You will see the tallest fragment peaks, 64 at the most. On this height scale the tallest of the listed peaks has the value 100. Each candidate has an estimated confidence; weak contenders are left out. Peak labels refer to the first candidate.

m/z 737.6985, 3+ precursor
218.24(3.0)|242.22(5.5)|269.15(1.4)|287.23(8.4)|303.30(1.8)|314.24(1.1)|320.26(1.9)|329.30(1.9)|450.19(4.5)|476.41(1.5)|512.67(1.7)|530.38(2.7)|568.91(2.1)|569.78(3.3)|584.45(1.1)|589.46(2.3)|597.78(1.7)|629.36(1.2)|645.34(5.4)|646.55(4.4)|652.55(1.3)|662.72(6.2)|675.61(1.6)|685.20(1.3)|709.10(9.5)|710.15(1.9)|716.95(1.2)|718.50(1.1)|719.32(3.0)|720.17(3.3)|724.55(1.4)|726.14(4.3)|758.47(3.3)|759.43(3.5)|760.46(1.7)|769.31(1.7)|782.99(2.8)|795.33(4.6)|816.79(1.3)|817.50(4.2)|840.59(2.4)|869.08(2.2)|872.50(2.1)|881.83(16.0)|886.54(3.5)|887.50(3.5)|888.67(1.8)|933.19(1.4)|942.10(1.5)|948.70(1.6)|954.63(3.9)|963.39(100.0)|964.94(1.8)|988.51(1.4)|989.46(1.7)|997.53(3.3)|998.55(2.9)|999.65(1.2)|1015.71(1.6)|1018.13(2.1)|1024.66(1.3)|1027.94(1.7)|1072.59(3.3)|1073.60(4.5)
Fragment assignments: y2+ +AK = 218.24, y5+ +LEE = 589.46, y12++ = 709.10, y15++ +ETD = 881.83, y16++ +Y = 963.39, b2+ +(+57.02)-TK = 287.23, b3+ +Y = 450.19, b6+ +ETD = 795.33, b16++ = 997.53
Sequence: (+57.02)-TKYETDAIQRTEELEEAK (confidence 50%) / TK(+57.02)YETDAIQRTEELEEAK (confidence 25%)
The peaks do not settle the modification site.
Observed mass: 2210.074 Da

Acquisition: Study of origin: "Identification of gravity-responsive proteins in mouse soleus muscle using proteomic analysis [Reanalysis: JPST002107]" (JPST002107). Sampled organism(s): Mus musculus. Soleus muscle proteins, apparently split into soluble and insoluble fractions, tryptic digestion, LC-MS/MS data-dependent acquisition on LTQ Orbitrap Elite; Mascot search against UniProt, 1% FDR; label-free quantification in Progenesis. Digested with trypsin. Fragment spectra were generated by CID and measured on LTQ Orbitrap Elite. Fragment m/z values are accurate only to about 0.5.